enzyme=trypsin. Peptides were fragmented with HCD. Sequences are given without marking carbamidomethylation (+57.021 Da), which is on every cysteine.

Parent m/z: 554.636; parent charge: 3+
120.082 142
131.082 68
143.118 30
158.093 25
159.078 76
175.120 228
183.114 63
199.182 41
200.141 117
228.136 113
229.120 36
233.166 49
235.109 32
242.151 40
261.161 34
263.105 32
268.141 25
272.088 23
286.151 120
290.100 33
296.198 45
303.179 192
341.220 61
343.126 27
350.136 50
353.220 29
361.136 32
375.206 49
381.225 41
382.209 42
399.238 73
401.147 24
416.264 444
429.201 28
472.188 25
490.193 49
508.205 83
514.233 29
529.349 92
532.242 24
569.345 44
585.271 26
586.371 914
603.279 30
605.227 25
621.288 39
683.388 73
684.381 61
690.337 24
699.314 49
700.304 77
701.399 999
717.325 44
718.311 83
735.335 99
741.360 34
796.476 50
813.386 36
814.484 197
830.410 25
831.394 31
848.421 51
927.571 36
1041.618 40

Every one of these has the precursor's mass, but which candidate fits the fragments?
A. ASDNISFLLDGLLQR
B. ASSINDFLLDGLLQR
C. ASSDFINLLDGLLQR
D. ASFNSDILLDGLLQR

C. Counting the matched b and y ions gives 11 for A, 11 for B, 15 for C and 11 for D.

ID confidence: near certain
Assigned peaks: 120.082 = imm F | 131.082 = a2 | 158.093 = y1-NH3 | 159.078 = b2 | 175.120 = y1 | 200.141 = internal IN-CO | 228.136 = internal IN | 229.120 = internal LD | 233.166 = internal FI-CO | 235.109 = internal DF-CO | 242.151 = internal LQ | 261.161 = internal FI | 263.105 = internal DF | 272.088 = internal SSD-H2O | 286.151 = y2-NH3 | 290.100 = internal SSD | 303.179 = y2 | 341.220 = internal INL | 343.126 = b4-H2O | 350.136 = internal SDF | 361.136 = b4 | 375.206 = internal FIN | 399.238 = y3-NH3 | 416.264 = y3 | 490.193 = b5-H2O | 508.205 = b5 | 529.349 = y4 | 569.345 = y5-NH3 | 586.371 = y5 | 603.279 = b6-H2O | 621.288 = b6 | 683.388 = y6-H2O | 701.399 = y6 | 717.325 = b7-H2O | 718.311 = b7-NH3 | 735.335 = b7 | 796.476 = y7-H2O | 814.484 = y7 | 830.410 = b8-H2O | 831.394 = b8-NH3 | 848.421 = b8 | 927.571 = y8 | 1041.618 = y9